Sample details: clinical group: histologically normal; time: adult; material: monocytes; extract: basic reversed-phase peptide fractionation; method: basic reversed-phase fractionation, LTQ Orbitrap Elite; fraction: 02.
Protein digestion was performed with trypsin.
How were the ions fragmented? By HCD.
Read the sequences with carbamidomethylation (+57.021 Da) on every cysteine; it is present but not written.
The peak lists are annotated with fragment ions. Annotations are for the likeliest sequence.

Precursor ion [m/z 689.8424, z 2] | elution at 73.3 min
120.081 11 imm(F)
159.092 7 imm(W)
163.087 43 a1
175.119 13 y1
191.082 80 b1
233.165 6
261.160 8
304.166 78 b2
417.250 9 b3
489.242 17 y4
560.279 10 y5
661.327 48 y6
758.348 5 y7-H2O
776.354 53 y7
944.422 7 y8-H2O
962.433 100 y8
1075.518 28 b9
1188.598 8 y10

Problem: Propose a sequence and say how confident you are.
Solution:
1. (carb)-FLIWDTAGQER [near certain]